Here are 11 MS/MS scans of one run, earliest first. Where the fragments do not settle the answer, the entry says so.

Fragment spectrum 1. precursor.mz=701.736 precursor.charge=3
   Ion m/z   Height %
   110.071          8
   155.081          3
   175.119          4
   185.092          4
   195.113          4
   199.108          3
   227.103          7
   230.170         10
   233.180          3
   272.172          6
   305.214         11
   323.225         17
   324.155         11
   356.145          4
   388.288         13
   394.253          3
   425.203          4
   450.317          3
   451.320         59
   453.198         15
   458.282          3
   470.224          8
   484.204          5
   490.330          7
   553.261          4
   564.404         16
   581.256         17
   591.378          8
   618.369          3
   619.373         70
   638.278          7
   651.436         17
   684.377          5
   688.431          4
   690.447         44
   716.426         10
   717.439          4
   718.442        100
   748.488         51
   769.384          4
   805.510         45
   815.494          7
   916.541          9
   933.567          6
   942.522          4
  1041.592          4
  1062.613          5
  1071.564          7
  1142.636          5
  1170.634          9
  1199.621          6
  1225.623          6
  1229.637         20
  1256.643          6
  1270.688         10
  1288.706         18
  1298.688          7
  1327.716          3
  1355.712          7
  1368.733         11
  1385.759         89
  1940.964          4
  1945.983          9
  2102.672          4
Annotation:
y1: 451.320
y2: 564.404
y3: 651.436
y4: 748.488
y5: 805.510
y6: 933.567
y7: 1062.613
y9: 1288.706
y10: 1385.759
b2: 490.330
b3: 619.373
b4: 718.442
b5: 815.494
b7: 1041.592
b8: 1170.634
b9: 1298.688
b10: 1355.712
y5-H2O++: 394.253
y6-NH3: 916.541
y6-H2O++: 458.282
y9-H2O: 1270.688
y10-NH3: 1368.733
y10-H2O++: 684.377
a3: 591.378
a4: 690.447
a8: 1142.636
a10: 1327.716
GP internal: 155.081
PS internal: 185.092
PP internal: 195.113
PE-CO internal: 199.108
PE internal: 227.103
PPE internal: 324.155
PEE internal: 356.145
PPEE internal: 453.198
PEEQ internal: 484.204
PPEEQ internal: 581.256
PPEEQG internal: 638.278
intact tag: 305.214
Proposed peptides:
  (tmtpro)-KGEVPPEEQGPSIK(tmtpro) [possible]
  K(tmtpro)GEVPPEEQGPSIK(tmtpro) [possible]
Same sequence; the site is what is uncertain.
Source protein: Protein unc-13 homolog A (Unc13a, Q62768) | Location: 1043-1056 | Organism: Rattus norvegicus

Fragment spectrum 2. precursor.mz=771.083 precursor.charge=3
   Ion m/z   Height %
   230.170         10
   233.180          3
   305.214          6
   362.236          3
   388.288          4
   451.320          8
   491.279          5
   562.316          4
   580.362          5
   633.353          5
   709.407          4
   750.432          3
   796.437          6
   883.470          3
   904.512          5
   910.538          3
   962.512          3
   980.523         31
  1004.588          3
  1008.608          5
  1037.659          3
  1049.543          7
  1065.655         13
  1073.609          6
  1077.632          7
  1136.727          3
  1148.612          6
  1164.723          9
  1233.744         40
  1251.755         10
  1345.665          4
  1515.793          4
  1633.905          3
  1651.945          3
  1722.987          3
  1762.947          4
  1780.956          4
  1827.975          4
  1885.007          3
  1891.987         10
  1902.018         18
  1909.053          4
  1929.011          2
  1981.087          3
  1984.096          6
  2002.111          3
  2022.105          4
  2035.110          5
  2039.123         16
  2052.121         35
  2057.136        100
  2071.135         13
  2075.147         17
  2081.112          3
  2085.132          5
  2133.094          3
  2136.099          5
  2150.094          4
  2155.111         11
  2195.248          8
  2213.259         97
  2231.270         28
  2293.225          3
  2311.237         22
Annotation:
y1: 451.320
y2: 580.362
y3: 709.407
y4: 796.437
y5: 883.470
y6: 980.523
b1: 362.236
b2: 491.279
b3: 562.316
b4: 633.353
b5: 1065.655
b6: 1164.723
b9: 1515.793
y6-H2O: 962.512
y7-H3PO4: 1049.543
y8-H3PO4: 1148.612
y10-H3PO4: 1651.945
y11-H3PO4: 1722.987
b7-H3PO4: 1233.744
b11-H3PO4: 1633.905
b12-H3PO4: 1762.947
a5: 1037.659
a6: 1136.727
p: 2311.237
intact tag: 305.214
Proposed peptides:
  (tmtpro)-GEAAK(tmtpro)VS(ph)PSSEEK(tmtpro) [confident]
Chemical formula: C78[13C]21H167N18[15N]6O35P | Calculated monoisotopic mass: 2310.2290 Da | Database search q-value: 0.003 | Source protein: DnaJ heat shock protein family (Hsp40) member B2 (Dnajb2, A0A8I6A3U5) | Location: 305-317 | Organism: Rattus norvegicus | Stretches of unproven order: none

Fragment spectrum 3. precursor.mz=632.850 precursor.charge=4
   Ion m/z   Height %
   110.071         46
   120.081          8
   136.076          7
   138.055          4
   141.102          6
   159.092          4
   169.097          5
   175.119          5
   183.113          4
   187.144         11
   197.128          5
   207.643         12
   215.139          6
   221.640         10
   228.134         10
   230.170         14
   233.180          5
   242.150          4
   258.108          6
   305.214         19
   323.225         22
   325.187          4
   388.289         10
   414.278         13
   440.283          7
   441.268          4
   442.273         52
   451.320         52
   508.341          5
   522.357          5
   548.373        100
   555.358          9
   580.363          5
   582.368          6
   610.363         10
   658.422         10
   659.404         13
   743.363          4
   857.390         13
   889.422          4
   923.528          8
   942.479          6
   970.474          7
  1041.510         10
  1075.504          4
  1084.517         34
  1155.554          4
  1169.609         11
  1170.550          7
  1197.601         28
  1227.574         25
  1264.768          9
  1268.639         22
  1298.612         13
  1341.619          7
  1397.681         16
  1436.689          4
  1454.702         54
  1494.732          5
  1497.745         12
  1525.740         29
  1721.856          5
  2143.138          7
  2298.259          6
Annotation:
y1: 451.320
y2: 548.373
b2: 228.134
b3: 325.187
b9: 1084.517
b10: 1197.601
b11: 1268.639
b12: 1397.681
b13: 1454.702
b14: 1525.740
y3-H2O: 658.422
y3-NH3: 659.404
b13-H2O: 1436.689
b16-H2O: 1721.856
a10: 1169.609
a14: 1497.745
IT-CO internal: 187.144
IT-H2O internal: 197.128
IT internal: 215.139
IQ internal: 242.150
AEG internal: 258.108
imm(H): 110.071
intact tag: 305.214
Proposed peptides:
  INPLHQHEDIAEGAITIQPK(tmtpro) [confident]
Chemical formula: C106[13C]7H183N29[15N]2O34 | Calculated monoisotopic mass: 2527.3719 Da | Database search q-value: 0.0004 | Stretches of unproven order: I1-N2, L4-D9, I15-Q18

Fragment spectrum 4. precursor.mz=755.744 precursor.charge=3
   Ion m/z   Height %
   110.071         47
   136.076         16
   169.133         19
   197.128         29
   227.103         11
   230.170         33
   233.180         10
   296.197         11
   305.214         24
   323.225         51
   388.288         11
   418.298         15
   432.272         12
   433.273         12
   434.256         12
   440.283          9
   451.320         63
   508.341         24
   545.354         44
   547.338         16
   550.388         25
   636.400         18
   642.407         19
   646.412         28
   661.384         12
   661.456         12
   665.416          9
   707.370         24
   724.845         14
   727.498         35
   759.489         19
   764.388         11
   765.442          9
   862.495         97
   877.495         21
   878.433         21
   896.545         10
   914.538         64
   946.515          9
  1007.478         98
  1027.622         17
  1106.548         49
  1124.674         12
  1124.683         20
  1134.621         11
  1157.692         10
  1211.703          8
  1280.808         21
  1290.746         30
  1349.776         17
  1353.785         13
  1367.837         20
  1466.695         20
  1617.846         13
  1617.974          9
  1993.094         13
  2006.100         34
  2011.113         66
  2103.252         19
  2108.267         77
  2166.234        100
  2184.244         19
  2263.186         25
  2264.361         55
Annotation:
y1: 451.320
y2: 508.341
y3: 636.400
y4: 765.442
y5: 862.495
y8: 1157.692
b1: 434.256
b2: 547.338
b3: 707.370
b4: 764.388
b5: 878.433
b6: 1007.478
b7: 1106.548
VPV internal: 296.197
intact tag: 305.214
Proposed peptides:
  (tmtpro)-ELC(cam)GNEVPVVPEQGK(tmtpro) selected as M+2 [probable]
Chemical formula: C86[13C]14H165N21[15N]4O31S | Calculated monoisotopic mass: 2262.2175 Da | Stretches of unproven order: P8-V10

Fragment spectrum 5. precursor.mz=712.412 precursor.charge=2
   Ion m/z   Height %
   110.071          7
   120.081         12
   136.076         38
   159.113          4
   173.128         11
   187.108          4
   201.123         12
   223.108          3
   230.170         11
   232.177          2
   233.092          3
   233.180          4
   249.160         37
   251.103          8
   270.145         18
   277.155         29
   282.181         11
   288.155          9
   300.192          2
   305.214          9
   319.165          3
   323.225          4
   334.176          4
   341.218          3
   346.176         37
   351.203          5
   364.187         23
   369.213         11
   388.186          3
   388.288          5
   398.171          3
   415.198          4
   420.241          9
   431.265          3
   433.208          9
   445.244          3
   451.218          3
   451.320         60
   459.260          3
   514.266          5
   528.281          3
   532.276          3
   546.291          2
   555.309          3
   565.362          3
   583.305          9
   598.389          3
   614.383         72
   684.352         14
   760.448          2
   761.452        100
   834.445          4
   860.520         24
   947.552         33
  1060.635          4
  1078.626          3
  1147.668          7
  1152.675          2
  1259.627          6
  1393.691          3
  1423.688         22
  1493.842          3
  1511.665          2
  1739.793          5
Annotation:
y1: 451.320
y2: 614.383
y3: 761.452
y4: 860.520
y5: 947.552
y6: 1060.635
y7: 1147.668
b2: 277.155
b3: 364.187
b3-H2O: 346.176
b4-H2O: 459.260
b5-H2O: 546.291
a2: 249.160
SV-CO internal: 159.113
SL-CO internal: 173.128
SV internal: 187.108
SL internal: 201.123
YS-CO internal: 223.108
YS-H2O internal: 233.092
YS internal: 251.103
SLS-H2O internal: 270.145
LSV-H2O internal: 282.181
SLS internal: 288.155
LSV internal: 300.192
SVF internal: 334.176
YSLS internal: 451.218
imm(F): 120.081
imm(Y): 136.076
intact tag: 305.214
Proposed peptides:
  LYSLSVFYK(tmtpro) [confident]
Chemical formula: C64[13C]7H107N11[15N]2O17 | Calculated monoisotopic mass: 1422.8083 Da | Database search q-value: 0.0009 | Source protein: Synaptobrevin homolog YKT6 (Ykt6, Q5EGY4) | Location: 3-11 | Organism: Rattus norvegicus | Stretches of unproven order: L1-Y2

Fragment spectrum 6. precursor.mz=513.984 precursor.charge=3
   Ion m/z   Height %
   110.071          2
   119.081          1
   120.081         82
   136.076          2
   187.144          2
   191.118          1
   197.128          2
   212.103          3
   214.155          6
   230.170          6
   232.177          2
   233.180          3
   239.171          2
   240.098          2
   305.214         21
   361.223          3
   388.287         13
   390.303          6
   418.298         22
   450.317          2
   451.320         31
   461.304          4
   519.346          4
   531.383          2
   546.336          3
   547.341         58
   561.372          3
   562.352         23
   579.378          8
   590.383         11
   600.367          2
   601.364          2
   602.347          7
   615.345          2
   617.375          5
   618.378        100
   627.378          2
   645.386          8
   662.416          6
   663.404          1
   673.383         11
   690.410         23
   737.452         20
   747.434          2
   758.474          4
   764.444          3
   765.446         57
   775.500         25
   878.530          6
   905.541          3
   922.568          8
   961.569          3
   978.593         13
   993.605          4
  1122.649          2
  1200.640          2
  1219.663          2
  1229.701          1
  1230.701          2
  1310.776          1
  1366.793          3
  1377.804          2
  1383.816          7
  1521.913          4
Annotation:
y1: 451.320
y2: 579.378
y3: 662.416
y4: 775.500
y5: 922.568
y6: 993.605
y7: 1122.649
b1: 418.298
b2: 547.341
b3: 618.378
b4: 765.446
b5: 878.530
b6: 961.569
y2-H2O: 561.372
y2-NH3: 562.352
y3-NH3: 645.386
y4-NH3: 758.474
y5-NH3: 905.541
b3-H2O: 600.367
b4-H2O: 747.434
a1: 390.303
a2: 519.346
a3: 590.383
a4: 737.452
LT(-h2o) internal: 197.128
T(-h2o)Q internal: 212.103
imm(F): 120.081
intact tag: 305.214
Proposed peptides:
  (tmtpro)-LEAFLT(-h2o)QK(tmtpro) [probable]
Chemical formula: C60[13C]14H120N12[15N]4O18 | Calculated monoisotopic mass: 1538.9318 Da | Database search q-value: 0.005 | Stretches of unproven order: none

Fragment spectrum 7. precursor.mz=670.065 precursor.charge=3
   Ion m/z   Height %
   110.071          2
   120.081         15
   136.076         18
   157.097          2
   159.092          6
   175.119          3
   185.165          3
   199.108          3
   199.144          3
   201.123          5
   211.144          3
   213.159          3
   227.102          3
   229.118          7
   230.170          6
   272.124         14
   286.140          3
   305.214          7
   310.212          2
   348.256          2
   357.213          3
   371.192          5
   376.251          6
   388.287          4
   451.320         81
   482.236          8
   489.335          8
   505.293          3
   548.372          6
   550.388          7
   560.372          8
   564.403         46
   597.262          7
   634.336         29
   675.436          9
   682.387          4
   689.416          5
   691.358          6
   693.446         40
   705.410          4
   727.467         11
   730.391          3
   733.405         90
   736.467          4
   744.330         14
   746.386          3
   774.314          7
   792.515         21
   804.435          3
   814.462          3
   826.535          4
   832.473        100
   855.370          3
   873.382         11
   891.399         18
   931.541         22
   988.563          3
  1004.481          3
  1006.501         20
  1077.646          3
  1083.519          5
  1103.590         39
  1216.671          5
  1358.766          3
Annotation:
y1: 451.320
y2: 564.403
y3: 693.446
y4: 792.515
y7: 1077.646
b1: 376.251
b2: 505.293
b3: 634.336
b4: 733.405
b5: 832.473
b6: 931.541
b7: 988.563
b8: 1103.590
b9: 1216.671
y3-H2O: 675.436
b5-H2O: 814.462
a1: 348.256
a4: 705.410
VG internal: 157.097
LV-CO internal: 185.165
VV internal: 199.144
EV-CO internal: 201.123
LV internal: 213.159
EV internal: 229.118
VGD internal: 272.124
GDL internal: 286.140
VVGD internal: 371.192
intact tag: 305.214
Proposed peptides:
  (tmtpro)-AEEVVVGDLVEIK(tmtpro) [confident]
Chemical formula: C78[13C]14H156N16[15N]4O28 | Calculated monoisotopic mass: 2007.1749 Da | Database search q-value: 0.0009 | Source protein: Sodium/potassium-transporting ATPase subunit alpha-3 (Atp1a3, P06687) | Location: 172-184 | Organism: Rattus norvegicus | Stretches of unproven order: none

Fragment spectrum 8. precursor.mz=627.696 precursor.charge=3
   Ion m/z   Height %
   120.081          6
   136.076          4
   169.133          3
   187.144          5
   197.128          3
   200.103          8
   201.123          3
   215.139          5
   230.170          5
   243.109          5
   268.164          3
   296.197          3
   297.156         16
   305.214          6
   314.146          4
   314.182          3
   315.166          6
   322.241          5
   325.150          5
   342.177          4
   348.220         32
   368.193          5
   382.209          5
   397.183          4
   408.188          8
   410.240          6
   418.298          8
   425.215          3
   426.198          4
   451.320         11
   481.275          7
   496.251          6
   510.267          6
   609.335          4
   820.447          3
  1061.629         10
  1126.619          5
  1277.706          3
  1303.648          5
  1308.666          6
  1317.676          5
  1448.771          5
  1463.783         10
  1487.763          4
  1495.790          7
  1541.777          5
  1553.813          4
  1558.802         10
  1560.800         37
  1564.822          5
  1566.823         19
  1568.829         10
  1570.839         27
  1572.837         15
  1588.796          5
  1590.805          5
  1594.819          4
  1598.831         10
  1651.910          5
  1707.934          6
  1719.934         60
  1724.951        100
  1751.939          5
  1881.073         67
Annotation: nothing assigned
Proposed peptides: not identified

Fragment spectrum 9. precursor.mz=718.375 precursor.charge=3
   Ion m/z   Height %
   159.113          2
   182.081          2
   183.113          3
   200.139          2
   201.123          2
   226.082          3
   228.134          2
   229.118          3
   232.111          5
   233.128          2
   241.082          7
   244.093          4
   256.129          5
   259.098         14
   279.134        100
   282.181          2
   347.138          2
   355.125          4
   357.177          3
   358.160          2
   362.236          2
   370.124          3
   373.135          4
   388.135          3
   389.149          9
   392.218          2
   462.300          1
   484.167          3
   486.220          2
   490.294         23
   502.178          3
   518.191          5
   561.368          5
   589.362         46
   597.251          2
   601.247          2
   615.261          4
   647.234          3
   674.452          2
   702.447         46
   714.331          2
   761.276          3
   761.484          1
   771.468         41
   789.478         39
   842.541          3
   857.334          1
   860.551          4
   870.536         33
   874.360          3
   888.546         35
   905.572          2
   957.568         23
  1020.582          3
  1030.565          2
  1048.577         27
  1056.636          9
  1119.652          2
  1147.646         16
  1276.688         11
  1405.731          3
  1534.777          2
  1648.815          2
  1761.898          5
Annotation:
y1: 182.081
y2: 279.134
y3: 392.218
b1: 362.236
b2: 490.294
b3: 589.362
b4: 702.447
b5: 789.478
b6: 888.546
b7: 1048.577
b8: 1147.646
b9: 1276.688
b10: 1405.731
b11: 1534.777
b12: 1648.815
b13: 1761.898
b5-H2O: 771.468
b6-H2O: 870.536
b7-H2O: 1030.565
a2: 462.300
a3: 561.368
a4: 674.452
a5: 761.484
a6: 860.551
a7: 1020.582
a8: 1119.652
LS-H2O internal: 183.113
QV-CO internal: 200.139
LS internal: 201.123
EN-H2O internal: 226.082
QV internal: 228.134
VE internal: 229.118
EN internal: 244.093
SVC(cam) internal: 347.138
EEN-H2O internal: 355.125
ENI internal: 357.177
VEE internal: 358.160
EEE-H2O internal: 370.124
EEN internal: 373.135
EEE internal: 388.135
C(cam)VE internal: 389.149
EENI internal: 486.220
EEEN internal: 502.178
C(cam)VEE internal: 518.191
Proposed peptides:
  (tmtpro)-GQVLSVC(cam)VEEENIIPY [confident]
Chemical formula: C89[13C]7H154N20[15N]2O31S | Calculated monoisotopic mass: 2152.1047 Da | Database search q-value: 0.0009 | Source protein: Clathrin heavy chain 1 (Cltc, P11442) | Location: 322-337 | Organism: Rattus norvegicus | Stretches of unproven order: none

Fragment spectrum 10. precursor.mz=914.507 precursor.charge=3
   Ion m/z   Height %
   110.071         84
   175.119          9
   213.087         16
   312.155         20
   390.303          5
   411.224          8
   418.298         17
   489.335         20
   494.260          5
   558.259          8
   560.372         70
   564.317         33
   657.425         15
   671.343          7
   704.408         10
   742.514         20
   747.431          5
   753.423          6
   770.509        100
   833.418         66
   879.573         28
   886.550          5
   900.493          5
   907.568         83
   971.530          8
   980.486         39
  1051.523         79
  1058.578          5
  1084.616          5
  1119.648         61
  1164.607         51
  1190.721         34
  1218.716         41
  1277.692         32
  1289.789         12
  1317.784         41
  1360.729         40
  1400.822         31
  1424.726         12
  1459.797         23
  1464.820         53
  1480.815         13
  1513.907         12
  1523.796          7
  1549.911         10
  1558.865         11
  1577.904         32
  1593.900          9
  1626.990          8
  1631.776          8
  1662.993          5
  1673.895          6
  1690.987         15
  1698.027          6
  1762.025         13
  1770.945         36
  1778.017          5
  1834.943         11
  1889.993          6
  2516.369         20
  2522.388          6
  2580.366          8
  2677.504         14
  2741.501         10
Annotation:
y1: 175.119
y4: 564.317
y7: 833.418
y8: 980.486
y9: 1051.523
y10: 1164.607
y11: 1277.692
y12: 1424.726
y13: 1523.796
y16: 1834.943
b1: 418.298
b2: 489.335
b3: 560.372
b4: 657.425
b5: 770.509
b6: 907.568
b8: 1119.648
b9: 1218.716
b10: 1317.784
b11: 1464.820
b12: 1577.904
b13: 1690.987
b14: 1762.025
y12-CH4SO: 1360.729
y13-CH4SO: 1459.797
y14-CH4SO: 1558.865
y15-CH4SO: 1673.895
y16-CH4SO: 1770.945
b11-CH4SO: 1400.822
b12-CH4SO: 1513.907
b13-CH4SO: 1626.990
b14-CH4SO: 1698.027
a1: 390.303
a5: 742.514
a6: 879.573
a9: 1190.721
a10: 1289.789
a12: 1549.911
a13: 1662.993
p: 2741.501
PD internal: 213.087
PDV internal: 312.155
PDVV internal: 411.224
PDVVM(ox) internal: 558.259
PDVVM(ox)L internal: 671.343
imm(H): 110.071
Proposed peptides:
  (tmtpro)-LAAPIHPDVVM(ox)LIAFPGDILM(diox)R [probable]
Chemical formula: C119[13C]7H206N28[15N]2O33S2 | Calculated monoisotopic mass: 2740.4981 Da | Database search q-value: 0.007 | Stretches of unproven order: P7-D8, P16-D18, I19-M21

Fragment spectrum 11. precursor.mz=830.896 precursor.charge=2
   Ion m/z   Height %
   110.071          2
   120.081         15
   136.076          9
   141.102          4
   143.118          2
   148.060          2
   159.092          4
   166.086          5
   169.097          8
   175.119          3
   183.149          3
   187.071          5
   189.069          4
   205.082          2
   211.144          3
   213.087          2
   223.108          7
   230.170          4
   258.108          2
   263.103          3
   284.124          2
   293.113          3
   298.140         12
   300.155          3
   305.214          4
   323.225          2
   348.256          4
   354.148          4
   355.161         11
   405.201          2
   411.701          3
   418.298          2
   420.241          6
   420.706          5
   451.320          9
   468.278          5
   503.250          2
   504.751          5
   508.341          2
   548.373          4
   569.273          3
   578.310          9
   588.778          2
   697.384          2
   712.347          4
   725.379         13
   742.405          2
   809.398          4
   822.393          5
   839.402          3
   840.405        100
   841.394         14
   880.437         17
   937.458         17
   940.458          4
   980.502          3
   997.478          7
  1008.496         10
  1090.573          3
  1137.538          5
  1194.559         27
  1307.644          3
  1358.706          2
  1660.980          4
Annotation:
y1: 166.086
y2: 223.108
y3: 354.148
b1: 420.241
b3: 578.310
b4: 725.379
b5: 840.405
b6: 937.458
b7: 1008.496
b8: 1137.538
b9: 1194.559
b10: 1307.644
a4: 697.384
a7: 980.502
PA-CO internal: 141.102
PA internal: 169.097
EG internal: 187.071
MG internal: 189.069
DP internal: 213.087
AEG internal: 258.108
FD internal: 263.103
DPA internal: 284.124
PAE internal: 298.140
EGL internal: 300.155
PAEG internal: 355.161
imm(F): 120.081
intact tag: 305.214
Proposed peptides:
  (tmtpro)-DGTFDPAEGLMGF [confident]
Chemical formula: C68[13C]7H110N14[15N]2O24S | Calculated monoisotopic mass: 1659.7775 Da | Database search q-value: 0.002 | Source protein: KN motif and ankyrin repeat domains 4 (Kank4, D4A6X3) | Location: 207-219 | Organism: Rattus norvegicus | Stretches of unproven order: G2-T3

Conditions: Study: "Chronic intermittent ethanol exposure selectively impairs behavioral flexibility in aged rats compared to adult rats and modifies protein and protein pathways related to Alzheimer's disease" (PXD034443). Sample origin: Rattus norvegicus. The protease here was trypsin. Mass spectrometer: Q Exactive HF.